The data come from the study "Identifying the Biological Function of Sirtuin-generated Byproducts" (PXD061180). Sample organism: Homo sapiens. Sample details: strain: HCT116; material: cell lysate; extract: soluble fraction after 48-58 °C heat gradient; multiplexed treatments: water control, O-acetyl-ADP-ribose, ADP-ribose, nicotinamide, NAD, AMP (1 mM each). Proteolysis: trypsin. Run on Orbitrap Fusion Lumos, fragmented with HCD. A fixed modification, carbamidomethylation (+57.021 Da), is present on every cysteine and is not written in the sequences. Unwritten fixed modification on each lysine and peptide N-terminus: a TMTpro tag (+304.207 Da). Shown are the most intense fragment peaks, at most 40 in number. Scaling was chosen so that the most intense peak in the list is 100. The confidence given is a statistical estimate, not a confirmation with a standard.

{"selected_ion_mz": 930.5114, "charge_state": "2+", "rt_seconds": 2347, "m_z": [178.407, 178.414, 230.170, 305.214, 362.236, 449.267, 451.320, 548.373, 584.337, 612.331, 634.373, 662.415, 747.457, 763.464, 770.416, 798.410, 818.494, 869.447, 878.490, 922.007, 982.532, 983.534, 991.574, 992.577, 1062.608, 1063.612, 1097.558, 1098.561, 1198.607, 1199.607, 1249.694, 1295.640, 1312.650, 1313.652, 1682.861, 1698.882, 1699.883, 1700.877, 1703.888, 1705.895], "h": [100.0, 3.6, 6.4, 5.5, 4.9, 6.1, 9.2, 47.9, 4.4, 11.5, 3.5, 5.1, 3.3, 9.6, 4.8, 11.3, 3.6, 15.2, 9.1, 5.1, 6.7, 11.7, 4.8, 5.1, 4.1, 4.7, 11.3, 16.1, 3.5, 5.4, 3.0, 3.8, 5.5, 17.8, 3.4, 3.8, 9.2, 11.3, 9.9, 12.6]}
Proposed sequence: GSYWAIDTNPK, very strong
Modified residues: only the fixed ones; Formula: C73[13C]14H132N16[15N]4O24; Theoretical neutral mass: 1859.0074 Da; Mass error: +0.4 ppm; Intensity explained: 45%; From protein: Forkhead box protein J3 (FOXJ3, Q9UPW0); Location: 149-159; Organism: Homo sapiens; Order not shown by the fragments: none
Peak assignments:
305.214: tag ion
362.236: b(1)
449.267: b(2)
451.320: y(1)
548.373: y(2)
584.337: a(3)
612.331: b(3)
662.415: y(3)
763.464: y(4)
770.416: a(4)
798.410: b(4)
869.447: b(5)
878.490: y(5)
982.532: b(6)
991.574: y(6)
992.577: y(6) isotope
1062.608: y(7)
1063.612: y(7) isotope
1097.558: b(7)
1198.607: b(8)
1312.650: b(9)